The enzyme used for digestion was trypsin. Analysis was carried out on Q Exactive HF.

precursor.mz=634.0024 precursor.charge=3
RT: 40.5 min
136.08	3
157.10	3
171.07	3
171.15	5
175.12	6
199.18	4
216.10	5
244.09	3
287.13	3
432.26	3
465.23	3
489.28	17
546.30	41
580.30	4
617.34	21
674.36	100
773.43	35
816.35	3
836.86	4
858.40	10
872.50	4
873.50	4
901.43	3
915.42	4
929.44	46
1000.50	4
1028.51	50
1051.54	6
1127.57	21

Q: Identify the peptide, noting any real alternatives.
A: IIDHTYDAVVVGAGGSGLR, confident, 99%

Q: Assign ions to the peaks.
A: 136.08 is imm(Y) | 157.10 is int(VG) | 175.12 is y1 | 199.18 is a2 | 432.26 is y4 | 465.23 is b8++ | 489.28 is y5 | 546.30 is y6 | 617.34 is y7 | 674.36 is y8 | 773.43 is y9 | 858.40 is b7 | 872.50 is y10 | 873.50 is y10 isotope | 929.44 is b8 | 1028.51 is b9 | 1127.57 is b10

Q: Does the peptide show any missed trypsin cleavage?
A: No.

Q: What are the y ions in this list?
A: y1, y4, y5, y6, y7, y8, y9 and y10.